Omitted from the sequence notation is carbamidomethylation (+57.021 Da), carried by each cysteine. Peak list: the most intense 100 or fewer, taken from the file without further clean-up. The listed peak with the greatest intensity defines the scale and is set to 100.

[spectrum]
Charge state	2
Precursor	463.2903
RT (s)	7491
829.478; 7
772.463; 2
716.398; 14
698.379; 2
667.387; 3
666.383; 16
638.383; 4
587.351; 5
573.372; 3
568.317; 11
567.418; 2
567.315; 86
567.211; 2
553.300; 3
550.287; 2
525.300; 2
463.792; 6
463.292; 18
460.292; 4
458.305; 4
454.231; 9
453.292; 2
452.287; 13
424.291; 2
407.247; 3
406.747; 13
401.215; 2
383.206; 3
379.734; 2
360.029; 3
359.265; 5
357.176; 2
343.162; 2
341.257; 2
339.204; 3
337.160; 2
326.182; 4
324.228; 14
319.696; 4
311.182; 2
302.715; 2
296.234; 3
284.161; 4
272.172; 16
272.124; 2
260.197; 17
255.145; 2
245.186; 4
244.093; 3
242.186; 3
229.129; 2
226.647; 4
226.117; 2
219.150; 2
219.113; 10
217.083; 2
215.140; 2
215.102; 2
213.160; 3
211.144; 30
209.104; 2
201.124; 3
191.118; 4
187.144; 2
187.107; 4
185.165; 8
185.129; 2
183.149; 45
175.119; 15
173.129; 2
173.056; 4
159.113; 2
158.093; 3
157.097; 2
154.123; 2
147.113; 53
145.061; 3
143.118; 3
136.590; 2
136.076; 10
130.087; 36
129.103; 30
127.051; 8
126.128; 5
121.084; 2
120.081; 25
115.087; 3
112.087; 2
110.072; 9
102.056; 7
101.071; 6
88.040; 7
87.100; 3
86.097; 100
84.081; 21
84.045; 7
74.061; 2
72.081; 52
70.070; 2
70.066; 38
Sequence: ENLPLVLK (90%)
Calculated mass: 924.5644 Da
Precursor error: +1.8 ppm
Backbone bonds with an ion: 6 of 7
From protein: ATP-binding cassette sub-family C member 5 (ABCC5, O15440)
Precursor neutral mass: 924.566 Da
Order not shown by the fragments: E1-N2
Ion assignments: 70.066 [imm P]; 72.081 [imm V]; 84.045 [imm E-H2O]; 84.081 [imm K-NH3]; 86.097 [imm L/I]; 87.100 [imm L/I 13C]; 102.056 [a1]; 129.103 [y1-H2O]; 130.087 [y1-NH3]; 147.113 [y1]; 183.149 [int(LP-CO)]; 185.165 [int(LV-CO)]; 211.144 [int(LP)]; 213.160 [int(LV)]; 242.186 [y2-H2O]; 244.093 [b2]; 260.197 [y2]; 324.228 [int(LPL)]; 341.257 [y3-H2O]; 357.176 [b3]; 359.265 [y3]; 454.231 [b4]; 463.292 [precursor²⁺]; 463.792 [precursor²⁺ 13C]; 550.287 [b5-NH3]; 567.315 [b5]; 568.317 [b5 13C]; 666.383 [b6]; 667.387 [b6 13C]

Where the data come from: The study's record names Caenorhabditis elegans and Homo sapiens. Cleaved with trypsin. Measured on Q Exactive HF (HCD).